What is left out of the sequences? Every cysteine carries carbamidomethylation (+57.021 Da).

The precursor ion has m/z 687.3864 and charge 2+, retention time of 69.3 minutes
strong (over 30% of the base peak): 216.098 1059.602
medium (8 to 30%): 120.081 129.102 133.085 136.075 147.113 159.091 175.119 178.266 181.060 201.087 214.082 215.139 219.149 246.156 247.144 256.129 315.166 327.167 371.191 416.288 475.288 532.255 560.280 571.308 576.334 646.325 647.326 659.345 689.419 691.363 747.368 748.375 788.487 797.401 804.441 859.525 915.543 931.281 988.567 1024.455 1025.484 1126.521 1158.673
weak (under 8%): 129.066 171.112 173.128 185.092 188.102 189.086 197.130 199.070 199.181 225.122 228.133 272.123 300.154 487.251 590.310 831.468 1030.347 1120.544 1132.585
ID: SQVAEAVLTSQLK (0.99)
Precursor error: +1.5 ppm; Matched intensity: 39%; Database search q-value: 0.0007; Species: Homo sapiens; Neutral mass: 1372.758 Da; Peptide ends: one end was not made by the enzyme; Order not fixed by the main ion series: S1-Q2, S10-L12
Fragment matches: 147.113 (y1); 475.288 (y4); 576.334 (y5); 689.419 (y6); 788.487 (y7); 859.525 (y8); 988.567 (y9); 1059.602 (y10); 1158.673 (y11); 216.098 (b2); 315.166 (b3); 129.102 (y1-H2O); 199.070 (b2-NH3); 188.102 (a2); 272.123 (int(AEA)); 300.154 (int(VAE)); 371.191 (int(VAEA))

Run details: Species: Homo sapiens. Recorded for this sample: strain: OSU-CLL; material: cells; treatment: alkyne-tagged analog 19; time: 2 h; extract: click-chemistry biotin azide streptavidin pull-down, tryptic digest. The protease here was trypsin. The spectra come from Orbitrap Fusion Lumos, and fragmentation was by HCD.